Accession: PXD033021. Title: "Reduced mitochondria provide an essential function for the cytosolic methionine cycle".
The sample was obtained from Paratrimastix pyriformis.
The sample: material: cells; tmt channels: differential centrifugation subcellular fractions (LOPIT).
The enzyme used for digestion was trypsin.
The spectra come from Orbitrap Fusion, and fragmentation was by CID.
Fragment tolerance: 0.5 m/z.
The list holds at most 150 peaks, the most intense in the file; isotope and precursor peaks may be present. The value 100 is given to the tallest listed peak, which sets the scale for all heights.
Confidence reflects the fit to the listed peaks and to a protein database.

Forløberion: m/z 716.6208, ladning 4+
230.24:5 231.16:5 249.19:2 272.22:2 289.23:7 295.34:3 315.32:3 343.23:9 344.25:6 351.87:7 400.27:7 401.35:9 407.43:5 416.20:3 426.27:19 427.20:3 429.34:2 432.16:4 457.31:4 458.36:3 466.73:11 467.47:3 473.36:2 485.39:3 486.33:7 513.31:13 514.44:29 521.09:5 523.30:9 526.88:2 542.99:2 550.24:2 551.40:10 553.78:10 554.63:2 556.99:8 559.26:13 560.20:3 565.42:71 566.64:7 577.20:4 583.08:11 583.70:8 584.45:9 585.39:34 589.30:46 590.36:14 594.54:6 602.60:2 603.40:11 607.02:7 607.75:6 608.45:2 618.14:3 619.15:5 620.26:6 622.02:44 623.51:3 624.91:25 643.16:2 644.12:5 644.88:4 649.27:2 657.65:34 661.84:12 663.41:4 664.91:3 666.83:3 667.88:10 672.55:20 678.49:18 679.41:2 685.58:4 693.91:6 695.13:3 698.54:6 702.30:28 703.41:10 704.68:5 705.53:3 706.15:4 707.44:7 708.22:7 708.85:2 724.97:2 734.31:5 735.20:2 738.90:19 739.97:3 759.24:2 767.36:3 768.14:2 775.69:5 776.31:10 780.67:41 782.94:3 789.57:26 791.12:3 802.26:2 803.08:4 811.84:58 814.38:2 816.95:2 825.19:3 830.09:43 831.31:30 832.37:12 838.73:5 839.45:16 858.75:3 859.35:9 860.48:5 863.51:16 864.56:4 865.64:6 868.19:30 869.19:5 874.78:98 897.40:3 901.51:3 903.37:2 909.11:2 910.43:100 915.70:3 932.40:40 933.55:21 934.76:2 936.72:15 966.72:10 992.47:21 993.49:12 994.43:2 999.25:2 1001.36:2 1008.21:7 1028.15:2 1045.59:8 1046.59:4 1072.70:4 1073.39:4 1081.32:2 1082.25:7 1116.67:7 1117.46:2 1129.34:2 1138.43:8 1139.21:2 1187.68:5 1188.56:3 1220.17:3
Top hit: (+229.16)-NLYNEEHIAYTVAAITELYHNR
Estimated probability: 0.99
Also possible: none close
Modifications: a TMT 6/10/11-plex tag on the N-terminus; Chemical formula: C126[13C]4H196N33[15N]O39; Precursor mass error: +1.3 ppm; Backbone bonds with an ion: 18 of 21; Protein match: Tryptophanase (PAPYR_1484, A0ABQ8UYJ3); Position in protein: 493-514; Protein's organism: Paratrimastix pyriformis; Measured neutral mass: 2862.454 Da; Stretches of unproven order: N1-L2, T16-E17, N21-R22
Peak identities: 289.23 [y2], 426.27 [y3], 427.20 [y3 13C], 457.31 [b2], 466.73 [y7 2+], 523.30 [y8 2+], 565.42 [b7 2+], 589.30 [y4], 590.36 [y4 13C], 603.40 [b3-NH3], 620.26 [b3], 622.02 [b8 2+], 624.91 [y16 3+], 657.65 [b9 2+], 667.88 [y17 3+], 702.30 [y5], 703.41 [y5 13C], 734.31 [b4], 735.20 [b4 13C], 738.90 [b10 2+], 776.31 [y13 2+], 780.67 [b11-H2O 2+], 789.57 [b11 2+], 811.84 [y14 2+], 830.09 [b12-H2O 2+], 863.51 [b5], 864.56 [b5 13C], 868.19 [y15 2+], 874.78 [b13 2+], 910.43 [b14 2+], 932.40 [y7], 933.55 [y7 13C], 936.72 [y16 2+], 966.72 [b15 2+], 992.47 [b6], 993.49 [b6 13C], 1045.59 [y8], 1046.59 [y8 13C], 1116.67 [y9], 1187.68 [y10], 1188.56 [y10 13C]